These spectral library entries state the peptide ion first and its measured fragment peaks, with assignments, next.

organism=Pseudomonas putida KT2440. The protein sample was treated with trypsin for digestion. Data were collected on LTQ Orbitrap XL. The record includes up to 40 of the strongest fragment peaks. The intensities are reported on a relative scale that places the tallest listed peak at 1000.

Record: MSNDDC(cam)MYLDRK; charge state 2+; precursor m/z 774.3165
mz 129.102 intensity 740 (y(1)-H2O)
mz 175.119 intensity 307
mz 191.084 intensity 322 (a(2))
mz 219.079 intensity 276 (b(2))
mz 288.202 intensity 1000
mz 303.212 intensity 939 (y(2))
mz 418.239 intensity 297 (y(3))
mz 448.149 intensity 156 (b(4))
mz 531.327 intensity 331 (y(4))
mz 635.822 intensity 81
mz 665.283 intensity 560 (y(10)++)
mz 694.385 intensity 617 (y(5))
mz 708.793 intensity 681 (y(11)++)
mz 709.286 intensity 266
mz 825.415 intensity 191 (y(6))
mz 985.460 intensity 510 (y(7))
mz 1100.485 intensity 513 (y(8))
mz 1142.548 intensity 85
mz 1215.507 intensity 370 (y(9))
mz 1329.567 intensity 89 (y(10))
mz 1416.603 intensity 169 (y(11))
Chance of being right: 99%